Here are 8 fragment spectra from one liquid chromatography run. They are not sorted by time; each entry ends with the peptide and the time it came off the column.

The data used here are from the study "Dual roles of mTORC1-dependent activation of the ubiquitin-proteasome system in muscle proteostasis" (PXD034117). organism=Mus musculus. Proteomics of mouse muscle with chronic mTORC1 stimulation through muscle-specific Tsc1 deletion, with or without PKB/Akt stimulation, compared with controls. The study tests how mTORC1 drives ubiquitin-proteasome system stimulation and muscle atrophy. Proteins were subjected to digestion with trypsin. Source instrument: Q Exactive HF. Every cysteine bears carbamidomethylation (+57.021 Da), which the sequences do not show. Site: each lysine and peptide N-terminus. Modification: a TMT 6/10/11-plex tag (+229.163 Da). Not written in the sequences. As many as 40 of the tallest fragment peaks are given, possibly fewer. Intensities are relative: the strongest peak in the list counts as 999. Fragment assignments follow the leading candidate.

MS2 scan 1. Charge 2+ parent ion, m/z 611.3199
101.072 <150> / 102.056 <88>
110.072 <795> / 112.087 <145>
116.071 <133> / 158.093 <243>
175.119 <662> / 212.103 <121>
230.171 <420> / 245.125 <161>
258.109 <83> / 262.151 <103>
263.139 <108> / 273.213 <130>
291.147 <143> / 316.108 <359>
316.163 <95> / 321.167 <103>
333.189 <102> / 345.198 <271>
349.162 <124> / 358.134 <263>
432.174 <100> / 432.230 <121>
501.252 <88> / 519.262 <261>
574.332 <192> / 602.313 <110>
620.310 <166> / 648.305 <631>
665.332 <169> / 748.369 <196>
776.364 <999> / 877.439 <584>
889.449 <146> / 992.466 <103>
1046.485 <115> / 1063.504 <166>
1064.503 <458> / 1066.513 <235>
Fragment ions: 175.119 (y1); 262.151 (y2); 333.189 (y3); 574.332 (y5); 877.439 (y8); 345.198 (b1); 432.230 (b2); 519.262 (b3); 648.305 (b4); 776.364 (b5); 889.449 (b6); 158.093 (y1-NH3); 245.125 (y2-NH3); 316.163 (y3-NH3); 501.252 (b3-H2O); 620.310 (a4); 748.369 (a5); 602.313 (precursor-H2O²⁺); 258.109 (int(EQ)); 432.174 (int(SSEQ)); 101.072 (Q immonium); 102.056 (E immonium); 112.087 (R-NH3 immonium); 230.171 (intact tag)
Peptide matches: {"DSSEQIASR": "99%"}
Retention time: 19.0 min

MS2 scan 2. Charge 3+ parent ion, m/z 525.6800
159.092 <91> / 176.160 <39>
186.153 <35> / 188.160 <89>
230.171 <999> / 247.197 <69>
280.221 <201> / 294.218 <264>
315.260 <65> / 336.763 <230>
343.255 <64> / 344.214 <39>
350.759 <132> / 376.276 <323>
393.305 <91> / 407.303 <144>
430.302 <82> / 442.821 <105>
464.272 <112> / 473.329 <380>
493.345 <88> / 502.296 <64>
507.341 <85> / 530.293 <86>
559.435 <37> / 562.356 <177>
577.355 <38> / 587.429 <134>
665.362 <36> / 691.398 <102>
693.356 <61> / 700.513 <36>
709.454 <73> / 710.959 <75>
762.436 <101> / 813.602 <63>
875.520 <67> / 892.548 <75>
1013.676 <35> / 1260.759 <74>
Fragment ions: 376.276 (y1); 562.356 (y2); 691.398 (y3); 762.436 (y4); 875.520 (y5); 587.429 (b1); 294.218 (b1²⁺); 700.513 (b2); 350.759 (b2²⁺); 813.602 (b3); 407.303 (b3²⁺); 442.821 (b4²⁺); 1013.676 (b5); 507.341 (b5²⁺); 559.435 (a1); 159.092 (W immonium); 230.171 (intact tag)
Peptide matches: {"KILAEWK": "99%"}
Retention time: 49.3 min

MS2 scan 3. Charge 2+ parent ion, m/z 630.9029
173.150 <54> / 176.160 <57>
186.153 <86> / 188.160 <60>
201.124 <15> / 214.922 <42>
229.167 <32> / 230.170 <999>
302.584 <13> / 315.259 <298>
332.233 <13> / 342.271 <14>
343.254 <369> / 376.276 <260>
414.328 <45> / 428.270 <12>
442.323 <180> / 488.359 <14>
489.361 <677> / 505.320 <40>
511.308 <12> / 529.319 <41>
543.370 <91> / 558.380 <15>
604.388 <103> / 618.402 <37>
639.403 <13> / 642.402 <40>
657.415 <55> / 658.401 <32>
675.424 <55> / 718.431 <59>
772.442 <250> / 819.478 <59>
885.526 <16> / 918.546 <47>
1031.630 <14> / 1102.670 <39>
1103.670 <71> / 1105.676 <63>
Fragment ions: 376.276 (y1); 489.361 (y2); 604.388 (y3); 718.431 (y4); 819.478 (y5); 918.546 (y6); 343.254 (b1); 442.323 (b2); 543.370 (b3); 657.415 (b4); 772.442 (b5); 885.526 (b6); 639.403 (b4-H2O); 315.259 (a1); 414.328 (a2); 201.124 (int(VT)); 230.170 (intact tag)
Peptide matches: {"IVTNN[Deamidated]LK": "98%"}
Retention time: 45.5 min

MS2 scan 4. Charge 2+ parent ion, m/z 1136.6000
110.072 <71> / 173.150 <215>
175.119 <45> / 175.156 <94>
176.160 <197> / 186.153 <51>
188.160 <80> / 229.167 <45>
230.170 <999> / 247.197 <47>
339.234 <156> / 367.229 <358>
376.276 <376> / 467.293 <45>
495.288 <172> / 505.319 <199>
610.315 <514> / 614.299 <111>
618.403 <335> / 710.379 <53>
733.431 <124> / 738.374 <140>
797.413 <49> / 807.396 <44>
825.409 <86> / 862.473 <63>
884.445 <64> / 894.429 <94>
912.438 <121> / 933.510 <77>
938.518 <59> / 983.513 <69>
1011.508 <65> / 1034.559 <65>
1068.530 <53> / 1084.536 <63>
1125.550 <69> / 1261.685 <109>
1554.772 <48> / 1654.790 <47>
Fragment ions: 376.276 (y1); 505.319 (y2); 618.403 (y3); 733.431 (y4); 862.473 (y5); 933.510 (y6); 1034.559 (y7); 1261.685 (y10); 367.229 (b1); 495.288 (b2); 610.315 (b3); 738.374 (b4); 825.409 (b5); 912.438 (b6); 1011.508 (b7); 1068.530 (b8); 1125.550 (b9); 1654.790 (b14); 884.445 (b15²⁺); 807.396 (b5-H2O); 894.429 (b6-H2O); 339.234 (a1); 467.293 (a2); 710.379 (a4); 797.413 (a5); 983.513 (a7); 110.072 (H immonium); 230.170 (intact tag)
Peptide matches: {"HQDQSSVGGLTAEDIEK": "99%"}
Retention time: 41.1 min

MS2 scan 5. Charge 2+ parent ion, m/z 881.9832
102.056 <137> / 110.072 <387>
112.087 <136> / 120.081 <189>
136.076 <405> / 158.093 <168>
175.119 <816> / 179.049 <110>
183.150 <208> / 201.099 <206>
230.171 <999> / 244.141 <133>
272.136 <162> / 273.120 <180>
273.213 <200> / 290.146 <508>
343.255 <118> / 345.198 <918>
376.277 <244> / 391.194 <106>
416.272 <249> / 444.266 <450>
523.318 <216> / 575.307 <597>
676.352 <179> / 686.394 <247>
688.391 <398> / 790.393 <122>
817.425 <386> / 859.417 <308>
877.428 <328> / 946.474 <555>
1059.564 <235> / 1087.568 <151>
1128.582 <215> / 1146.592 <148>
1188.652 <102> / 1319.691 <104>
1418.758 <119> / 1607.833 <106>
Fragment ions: 175.119 (y1); 290.146 (y2); 391.194 (y3); 1188.652 (y10); 1319.691 (y11); 1418.758 (y12); 345.198 (b1); 444.266 (b2); 575.307 (b3); 688.391 (b4); 946.474 (b6); 1059.564 (b7); 1146.592 (b8); 158.093 (y1-NH3); 272.136 (y2-H2O); 273.120 (y2-NH3); 1128.582 (b8-H2O); 416.272 (a2); 102.056 (E immonium); 112.087 (R-NH3 immonium); 230.171 (intact tag)
Peptide matches: {"DVMLEELSLLTN[Deamidated]R": "99%"}
Retention time: 87.5 min

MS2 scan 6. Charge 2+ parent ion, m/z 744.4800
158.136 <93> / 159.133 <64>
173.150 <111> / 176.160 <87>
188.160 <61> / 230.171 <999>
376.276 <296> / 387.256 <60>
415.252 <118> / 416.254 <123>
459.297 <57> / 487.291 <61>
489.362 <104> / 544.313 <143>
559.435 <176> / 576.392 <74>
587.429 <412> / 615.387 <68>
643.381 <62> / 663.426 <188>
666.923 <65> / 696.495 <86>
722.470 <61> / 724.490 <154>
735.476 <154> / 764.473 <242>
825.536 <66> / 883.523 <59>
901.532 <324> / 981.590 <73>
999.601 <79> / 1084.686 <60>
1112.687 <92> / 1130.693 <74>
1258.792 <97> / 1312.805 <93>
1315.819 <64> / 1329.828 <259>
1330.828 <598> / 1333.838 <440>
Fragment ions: 376.276 (y1); 489.362 (y2); 576.392 (y3); 663.426 (y4); 764.473 (y5); 901.532 (y6); 587.429 (b1); 724.490 (b2); 825.536 (b3); 999.601 (b5); 1112.687 (b6); 883.523 (y6-H2O); 981.590 (b5-H2O); 559.435 (a1); 696.495 (a2); 1084.686 (a6); 735.476 (precursor-H2O²⁺); 230.171 (intact tag)
Peptide matches: {"KHTSSLK": "99%"}
Retention time: 21.0 min

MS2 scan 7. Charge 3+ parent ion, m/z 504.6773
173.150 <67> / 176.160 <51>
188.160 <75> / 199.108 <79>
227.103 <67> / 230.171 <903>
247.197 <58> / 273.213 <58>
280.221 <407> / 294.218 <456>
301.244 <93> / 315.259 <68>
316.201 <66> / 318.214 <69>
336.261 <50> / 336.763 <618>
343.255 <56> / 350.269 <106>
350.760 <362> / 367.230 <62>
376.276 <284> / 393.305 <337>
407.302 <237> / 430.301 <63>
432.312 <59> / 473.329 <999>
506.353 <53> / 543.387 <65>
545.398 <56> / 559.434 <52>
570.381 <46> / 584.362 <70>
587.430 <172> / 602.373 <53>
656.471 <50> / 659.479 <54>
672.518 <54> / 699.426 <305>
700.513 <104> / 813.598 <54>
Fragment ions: 376.276 (y1); 473.329 (y2); 602.373 (y3); 699.426 (y4); 587.430 (b1); 294.218 (b1²⁺); 700.513 (b2); 350.760 (b2²⁺); 813.598 (b3); 407.302 (b3²⁺); 584.362 (y3-H2O); 559.434 (a1); 672.518 (a2); 199.108 (int(PE-CO)); 227.103 (int(PE)); 230.171 (intact tag)
Peptide matches: {"KLLPEPK": "99%"}
Retention time: 39.5 min

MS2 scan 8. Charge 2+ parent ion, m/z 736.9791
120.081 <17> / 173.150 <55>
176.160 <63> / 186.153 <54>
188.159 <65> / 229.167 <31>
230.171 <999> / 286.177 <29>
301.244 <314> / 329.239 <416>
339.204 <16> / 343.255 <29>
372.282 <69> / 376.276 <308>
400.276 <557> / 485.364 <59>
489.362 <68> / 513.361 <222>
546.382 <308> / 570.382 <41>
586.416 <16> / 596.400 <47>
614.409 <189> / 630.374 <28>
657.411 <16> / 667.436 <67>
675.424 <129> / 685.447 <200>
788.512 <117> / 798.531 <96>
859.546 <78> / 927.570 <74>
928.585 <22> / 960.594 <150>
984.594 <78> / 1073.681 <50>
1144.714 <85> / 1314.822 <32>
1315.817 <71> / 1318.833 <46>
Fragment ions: 376.276 (y1); 489.362 (y2); 546.382 (y3); 675.424 (y4); 788.512 (y5); 859.546 (y6); 960.594 (y7); 1073.681 (y8); 1144.714 (y9); 329.239 (b1); 400.276 (b2); 513.361 (b3); 614.409 (b4); 685.447 (b5); 798.531 (b6); 927.570 (b7); 984.594 (b8); 657.411 (y4-H2O); 596.400 (b4-H2O); 667.436 (b5-H2O); 301.244 (a1); 372.282 (a2); 485.364 (a3); 586.416 (a4); 286.177 (int(AIT)); 230.171 (intact tag)
Peptide matches: {"VAITALEGLK": "99%"}
Retention time: 72.6 min